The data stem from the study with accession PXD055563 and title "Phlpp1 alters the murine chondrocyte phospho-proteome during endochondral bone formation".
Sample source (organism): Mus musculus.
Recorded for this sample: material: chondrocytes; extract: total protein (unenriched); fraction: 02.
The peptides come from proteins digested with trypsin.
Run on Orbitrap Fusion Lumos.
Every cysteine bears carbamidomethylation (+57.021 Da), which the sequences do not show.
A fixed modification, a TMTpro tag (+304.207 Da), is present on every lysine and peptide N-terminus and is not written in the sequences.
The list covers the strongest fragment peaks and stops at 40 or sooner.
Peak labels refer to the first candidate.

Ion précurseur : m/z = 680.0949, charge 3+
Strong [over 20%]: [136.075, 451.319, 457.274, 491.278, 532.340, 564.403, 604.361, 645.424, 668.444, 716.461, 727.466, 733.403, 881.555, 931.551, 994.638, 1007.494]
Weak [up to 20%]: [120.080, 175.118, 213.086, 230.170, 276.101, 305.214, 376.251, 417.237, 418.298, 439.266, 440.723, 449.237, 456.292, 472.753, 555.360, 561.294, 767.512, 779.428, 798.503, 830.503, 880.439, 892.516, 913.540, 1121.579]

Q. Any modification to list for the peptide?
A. Nope.

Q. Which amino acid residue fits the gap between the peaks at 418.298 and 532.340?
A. The match is asparagine (N): gap 114.042, residue mass 114.043.

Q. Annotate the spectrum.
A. 175.118: y1, 305.214: cleaved tag, 418.298: b1, 439.266: y4-NH3, 456.292: y4, 532.340: b2, 555.360: y5, 645.424: b3, 668.444: y6, 716.461: b4, 767.512: y7, 830.503: b5, 881.555: y8, 913.540: b6-H2O, 931.551: b6, 994.638: y9

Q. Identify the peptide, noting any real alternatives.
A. LNLANTLINVIVPLAR, high

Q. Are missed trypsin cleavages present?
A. No, none.

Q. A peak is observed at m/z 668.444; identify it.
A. m/z 668.444 is assigned as y6, that is, the last 6 residues (IVPLAR), charge 1+.

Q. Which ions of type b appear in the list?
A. b1, b2, b3, b4, b5 and b6.